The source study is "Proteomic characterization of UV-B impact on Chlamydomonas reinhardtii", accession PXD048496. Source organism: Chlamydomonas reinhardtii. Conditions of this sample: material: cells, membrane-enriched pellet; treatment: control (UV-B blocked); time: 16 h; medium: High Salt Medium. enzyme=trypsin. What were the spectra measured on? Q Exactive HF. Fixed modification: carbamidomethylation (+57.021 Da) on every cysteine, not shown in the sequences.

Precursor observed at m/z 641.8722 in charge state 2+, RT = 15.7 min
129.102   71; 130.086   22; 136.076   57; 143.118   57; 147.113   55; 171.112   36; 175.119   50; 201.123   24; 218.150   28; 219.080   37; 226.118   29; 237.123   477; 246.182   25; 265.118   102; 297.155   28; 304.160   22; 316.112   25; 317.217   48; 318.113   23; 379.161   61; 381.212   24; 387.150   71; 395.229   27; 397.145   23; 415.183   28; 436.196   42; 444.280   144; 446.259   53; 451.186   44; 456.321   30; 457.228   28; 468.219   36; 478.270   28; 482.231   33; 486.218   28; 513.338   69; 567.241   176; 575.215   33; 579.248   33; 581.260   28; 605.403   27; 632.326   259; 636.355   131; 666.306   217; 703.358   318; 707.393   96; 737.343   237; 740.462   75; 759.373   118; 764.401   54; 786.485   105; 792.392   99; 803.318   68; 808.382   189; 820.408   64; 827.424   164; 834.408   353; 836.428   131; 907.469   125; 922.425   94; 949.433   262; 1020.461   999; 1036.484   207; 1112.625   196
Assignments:
147.11 → y1
246.18 → y2
456.32 → y4
513.34 → y5
740.46 → y7
1112.63 → y10
171.11 → b2
415.18 → b4
827.42 → b8
129.10 → y1-H2O
130.09 → y1-NH3
143.12 → a2
Top candidate: AVEDKNLGPLVK
ID confidence: very likely
Alternative assignments: none in contention
Chemical formula: C57H99N15O18
Calculated mass: 1281.7293 Da
Bond coverage: 7 of 11